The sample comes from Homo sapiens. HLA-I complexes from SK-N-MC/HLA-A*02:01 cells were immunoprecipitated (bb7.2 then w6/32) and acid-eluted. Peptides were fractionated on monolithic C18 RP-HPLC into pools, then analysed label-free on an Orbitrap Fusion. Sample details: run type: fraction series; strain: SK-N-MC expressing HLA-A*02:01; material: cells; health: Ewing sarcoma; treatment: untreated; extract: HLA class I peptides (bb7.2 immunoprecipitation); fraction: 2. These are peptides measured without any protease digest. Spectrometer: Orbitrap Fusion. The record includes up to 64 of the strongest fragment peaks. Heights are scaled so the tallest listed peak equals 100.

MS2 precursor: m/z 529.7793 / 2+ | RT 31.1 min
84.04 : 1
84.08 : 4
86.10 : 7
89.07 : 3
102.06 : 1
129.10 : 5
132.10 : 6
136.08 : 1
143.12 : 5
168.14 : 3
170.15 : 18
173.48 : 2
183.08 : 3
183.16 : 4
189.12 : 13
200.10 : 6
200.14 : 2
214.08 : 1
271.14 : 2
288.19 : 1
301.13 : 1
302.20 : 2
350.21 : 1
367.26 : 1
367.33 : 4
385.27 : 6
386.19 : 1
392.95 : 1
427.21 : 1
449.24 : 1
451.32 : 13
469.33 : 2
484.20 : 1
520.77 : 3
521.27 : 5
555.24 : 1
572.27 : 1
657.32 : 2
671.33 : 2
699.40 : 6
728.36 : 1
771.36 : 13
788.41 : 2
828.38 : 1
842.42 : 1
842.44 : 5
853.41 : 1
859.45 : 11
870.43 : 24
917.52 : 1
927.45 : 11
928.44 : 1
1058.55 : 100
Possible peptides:
  AQAKEENVGL (confidence 0.99)
PTMs: none
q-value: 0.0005
Protein match: Tropomyosin alpha-4 chain (TPM4, P67936)
Protein positions: 225-234
Observed mass: 1057.544 Da
Fragment annotation: 84.04 is E-H2O immonium | 84.08 is K-NH3 immonium | 86.10 is L/I immonium | 102.06 is E immonium | 132.10 is y1 | 183.08 is b2-NH3 | 189.12 is y2 | 200.10 is b2 | 271.14 is b3 | 288.19 is y3 | 386.19 is b7++ | 427.21 is b8-NH3++ | 520.77 is precursor-H2O++ | 521.27 is precursor-NH3++ | 657.32 is b6 | 771.36 is b7 | 788.41 is y7 | 842.42 is y8-NH3 | 842.44 is a8 | 853.41 is b8-NH3 | 859.45 is y8 | 870.43 is b8 | 927.45 is b9 | 1058.55 is precursor